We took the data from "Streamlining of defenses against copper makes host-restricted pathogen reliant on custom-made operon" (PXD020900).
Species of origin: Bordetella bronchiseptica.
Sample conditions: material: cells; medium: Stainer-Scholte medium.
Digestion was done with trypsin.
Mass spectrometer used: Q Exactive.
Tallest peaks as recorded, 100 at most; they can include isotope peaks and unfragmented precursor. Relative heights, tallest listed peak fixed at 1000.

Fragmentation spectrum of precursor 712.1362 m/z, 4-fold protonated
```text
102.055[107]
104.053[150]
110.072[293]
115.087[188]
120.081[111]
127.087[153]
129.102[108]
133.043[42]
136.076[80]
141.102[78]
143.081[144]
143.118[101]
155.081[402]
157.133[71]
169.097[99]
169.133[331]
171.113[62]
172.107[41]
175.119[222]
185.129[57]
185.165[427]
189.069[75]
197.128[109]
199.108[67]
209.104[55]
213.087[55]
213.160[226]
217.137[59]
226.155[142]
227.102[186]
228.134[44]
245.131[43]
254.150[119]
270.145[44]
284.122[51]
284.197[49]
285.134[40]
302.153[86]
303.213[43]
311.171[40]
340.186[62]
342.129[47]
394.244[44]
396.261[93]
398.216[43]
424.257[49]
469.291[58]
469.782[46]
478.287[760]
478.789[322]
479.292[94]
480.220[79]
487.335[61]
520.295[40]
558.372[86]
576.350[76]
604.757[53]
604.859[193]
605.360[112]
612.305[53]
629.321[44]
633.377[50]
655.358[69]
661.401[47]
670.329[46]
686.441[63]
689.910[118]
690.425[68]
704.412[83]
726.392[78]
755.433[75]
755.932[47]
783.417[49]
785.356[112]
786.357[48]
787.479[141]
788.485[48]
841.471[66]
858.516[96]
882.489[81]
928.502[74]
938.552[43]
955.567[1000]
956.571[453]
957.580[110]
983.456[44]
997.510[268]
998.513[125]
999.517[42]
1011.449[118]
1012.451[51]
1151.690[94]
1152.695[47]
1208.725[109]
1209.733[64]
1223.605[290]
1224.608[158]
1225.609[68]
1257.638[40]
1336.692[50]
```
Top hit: LVAYAHAGVDPEIMGIGPVPATQAALKR
Estimated confidence: very likely, 90%
Mods: none
Molecular formula: C128H209N35O36S
Monoisotopic mass: 2844.5320 Da
Intensity explained: 82%
Bond coverage: 20 of 27
From protein: Acetyl-CoA C-acyltransferase (L490_3211, A0ABR4R9I9)
Species: Bordetella bronchiseptica
Measured neutral mass: 2844.516 Da
Residues whose order the peaks leave open: L1-V2, Y4-H6, P11-E12, P18-V19, T22-Q23, A25-L26
Labelled peaks: y1 +R 175.119; y2 +K 303.213; y4 +AL 487.335; y5 +A 558.372; y7 +TQ 787.479; y7²⁺ 394.244; y8 +A 858.516; y9 +P 955.567; y9²⁺ 478.287; y11 +PV 1151.690; y11²⁺ 576.350; y12²⁺ +G 604.859; y13²⁺ +I 661.401; y14²⁺ +G 689.910; y15²⁺ +M 755.433; b2 +LV 213.160; b3 +A 284.197; b6 +YAH 655.358; b7 +A 726.392; b8 +G 783.417; b9 +V 882.489; b10 +D 997.510; b12 +PE 1223.605; b12²⁺ 612.305; b13 +I 1336.692; a2 185.165; int. AA-CO 115.087; int. GP-CO 127.087; int. PA-CO 141.102; int. AA 143.081; int. VA-CO 143.118; int. GP 155.081; int. AL-CO 157.133; int. PA 169.097; int. PV-CO 169.133; int. VA 171.113; int. AL 185.129; int. MG 189.069; int. PV 197.128; int. PE-CO 199.108; int. AH 209.104; int. DP 213.087; int. IM-CO 217.137; int. PE 227.102; int. AGV 228.134; int. IM 245.131; int. GPV 254.150; int. PAT 270.145; int. IMG 302.153; int. PEI 340.186; int. DPE 342.129; imm(E) 102.055; imm(M) 104.053; imm(H) 110.072; imm(Y) 136.076; y9²⁺ 13C 478.789; y9²⁺ 13C2 479.292; y12²⁺ 13C 605.360; y15²⁺ 13C 755.932; y7 13C 788.485; y9 13C 956.571; y9 13C2 957.580; b10 13C 998.513; b10 13C2 999.517; y11 13C 1152.695; b12 13C 1224.608; b12 13C2 1225.609